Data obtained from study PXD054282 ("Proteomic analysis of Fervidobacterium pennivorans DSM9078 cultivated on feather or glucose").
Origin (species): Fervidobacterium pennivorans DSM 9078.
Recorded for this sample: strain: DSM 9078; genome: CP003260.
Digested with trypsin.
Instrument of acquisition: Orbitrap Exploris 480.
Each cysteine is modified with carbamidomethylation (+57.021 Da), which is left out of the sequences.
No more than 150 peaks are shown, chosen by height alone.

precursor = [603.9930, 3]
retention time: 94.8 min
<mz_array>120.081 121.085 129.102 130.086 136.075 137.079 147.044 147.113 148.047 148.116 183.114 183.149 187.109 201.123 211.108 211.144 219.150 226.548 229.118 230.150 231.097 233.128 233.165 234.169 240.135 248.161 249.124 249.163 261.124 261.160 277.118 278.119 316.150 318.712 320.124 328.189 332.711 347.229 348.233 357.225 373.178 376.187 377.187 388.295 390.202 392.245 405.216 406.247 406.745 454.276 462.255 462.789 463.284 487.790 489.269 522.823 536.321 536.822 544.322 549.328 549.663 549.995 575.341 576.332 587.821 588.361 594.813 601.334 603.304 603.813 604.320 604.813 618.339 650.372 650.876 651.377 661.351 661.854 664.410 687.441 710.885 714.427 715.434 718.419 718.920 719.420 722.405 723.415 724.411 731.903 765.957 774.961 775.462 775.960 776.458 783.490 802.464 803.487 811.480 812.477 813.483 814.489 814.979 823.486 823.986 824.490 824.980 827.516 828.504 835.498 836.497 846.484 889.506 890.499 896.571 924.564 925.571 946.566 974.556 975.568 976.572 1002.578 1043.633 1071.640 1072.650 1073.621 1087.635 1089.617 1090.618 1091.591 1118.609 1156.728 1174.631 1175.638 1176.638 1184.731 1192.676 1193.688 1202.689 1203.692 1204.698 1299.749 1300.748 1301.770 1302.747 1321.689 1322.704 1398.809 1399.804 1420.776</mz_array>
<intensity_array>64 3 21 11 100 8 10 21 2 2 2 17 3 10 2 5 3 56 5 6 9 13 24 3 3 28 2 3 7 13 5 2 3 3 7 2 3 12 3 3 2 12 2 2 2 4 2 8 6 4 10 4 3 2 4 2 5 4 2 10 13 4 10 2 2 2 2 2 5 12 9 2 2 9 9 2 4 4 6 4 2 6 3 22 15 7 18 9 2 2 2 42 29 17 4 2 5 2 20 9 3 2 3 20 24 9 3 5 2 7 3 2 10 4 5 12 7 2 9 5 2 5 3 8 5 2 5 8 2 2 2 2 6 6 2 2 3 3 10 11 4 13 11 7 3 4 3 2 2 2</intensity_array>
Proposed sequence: LFEVFGDISDVAEKIK
ID confidence: 99%
Elemental formula: C84H132N18O26; Precursor mass error: +0.6 ppm; Bond coverage: 11 of 15; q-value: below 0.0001; Order not fixed by the main ion series: L1-F2, G6-D7, A12-E13, K14-I15
Marked peaks: 120.081 -> F immonium; 121.085 -> F immonium iso1; 129.102 -> y1-H2O; 130.086 -> y1-NH3; 147.113 -> y1; 148.116 -> y1 iso1; 233.165 -> a2; 234.169 -> a2 iso1; 261.160 -> b2; 316.150 -> int(DIS); 320.124 -> int(FGD); 376.187 -> int(FEV); 377.187 -> int(FEV) iso1; 388.295 -> y3; 390.202 -> b3; 489.269 -> b4; 587.821 -> y11++; 588.361 -> y5; 618.339 -> b5-H2O; 661.351 -> y12++; 661.854 -> y12++ iso1; 687.441 -> y6; 710.885 -> y13++; 802.464 -> y7; 889.506 -> y8; 1002.578 -> y9; 1174.631 -> y11; 1175.638 -> y11 iso1; 1176.638 -> y11 iso2; 1321.689 -> y12; 1420.776 -> y13
Further peaks fit a co-eluting peptide: YPLSRPLFIFIDVTK [z=3] - 248.161 -> y2; 261.124 -> b2; 347.229 -> y3; 462.255 -> y4; 575.341 -> y5; 722.405 -> y6; 1087.635 -> b9